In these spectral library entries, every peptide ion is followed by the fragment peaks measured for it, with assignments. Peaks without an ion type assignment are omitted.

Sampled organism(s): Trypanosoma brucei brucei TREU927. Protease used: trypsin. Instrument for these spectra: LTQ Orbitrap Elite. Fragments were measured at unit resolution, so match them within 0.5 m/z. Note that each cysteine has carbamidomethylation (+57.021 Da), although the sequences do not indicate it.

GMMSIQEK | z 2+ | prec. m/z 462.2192
161.07 ... 0.29 <a2>
189.02 ... 0.29 <b2>
320.11 ... 0.17 <b3>
368.21 ... 0.69 <y6++>
404.25 ... 0.17 <y3>
405.39 ... 0.03 <y3 isotope>
407.18 ... 0.12 <b4>
453.30 ... 0.90 <p-H2O++>
502.27 ... 0.08 <b5-H2O>
517.34 ... 0.09 <y4>
520.23 ... 0.05 <b5>
604.33 ... 0.63 <y5>
605.46 ... 0.08 <y5 isotope>
630.38 ... 0.03 <b6-H2O>
648.26 ... 0.04 <b6>
717.41 ... 0.02 <y6-H2O>
735.41 ... 1.00 <y6>
736.50 ... 0.15 <y6 isotope>
777.48 ... 0.03 <b7>
Est. probability: 99%

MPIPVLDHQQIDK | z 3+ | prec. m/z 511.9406
342.13 ... 0.13 <b3>
439.17 ... 0.03 <b4>
468.44 ... 0.26 <y12+++>
503.11 ... 0.10 <y4>
596.95 ... 0.80 <y10++>
653.53 ... 0.16 <y11++>
702.08 ... 1.00 <y12++>
Est. probability: 98%

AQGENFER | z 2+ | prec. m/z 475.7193
175.11 ... 0.10 <y1>
183.04 ... 0.18 <b2-NH3>
200.05 ... 0.35 <b2>
257.13 ... 0.03 <b3>
304.27 ... 0.04 <y2>
440.37 ... 0.16 <y7++>
467.02 ... 0.50 <p-H2O++>
565.34 ... 0.13 <y4>
694.45 ... 0.06 <y5>
695.41 ... 0.02 <y5 isotope>
751.41 ... 1.00 <y6>
752.41 ... 0.26 <y6 isotope>
Est. probability: 99%

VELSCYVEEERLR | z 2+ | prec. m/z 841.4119
288.20 ... 0.05 <y2>
444.40 ... 0.10 <y3>
547.43 ... 0.08 <y8++>
556.38 ... 0.04 <y4-NH3>
571.35 ... 0.05 <b5-H2O>
573.40 ... 0.11 <y4>
671.10 ... 0.09 <y10++>
685.49 ... 0.08 <y5-NH3>
702.46 ... 0.13 <y5>
703.48 ... 0.04 <y5 isotope>
727.67 ... 0.65 <y11++>
814.53 ... 0.16 <y6-NH3>
815.53 ... 0.06 <y6-NH3 isotope>
832.61 ... 1.00 <p-H2O++>
930.63 ... 0.04 <y7>
1075.66 ... 0.28 <y8-H2O>
1076.65 ... 0.15 <y8-H2O isotope>
1236.70 ... 0.05 <y9-NH3>
1323.69 ... 0.08 <y10-NH3>
1507.84 ... 0.04 <b12>
Est. probability: 99%

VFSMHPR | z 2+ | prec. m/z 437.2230
175.11 ... 0.03 <y1>
219.07 ... 0.47 <a2>
247.10 ... 0.34 <b2>
272.10 ... 0.34 <y2>
314.23 ... 0.30 <y5++>
316.28 ... 0.05 <b3-H2O>
334.13 ... 0.09 <b3>
378.96 ... 0.09 <y6-H2O++>
387.81 ... 0.43 <y6++>
409.22 ... 0.21 <y3>
410.31 ... 0.05 <y3 isotope>
428.24 ... 1.00 <p-H2O++>
540.28 ... 0.10 <y4>
541.28 ... 0.01 <y4 isotope>
574.34 ... 0.03 <a5>
602.29 ... 0.20 <b5>
603.31 ... 0.04 <b5 isotope>
627.30 ... 0.87 <y5>
628.28 ... 0.22 <y5 isotope>
774.48 ... 0.04 <y6>
Est. probability: 99%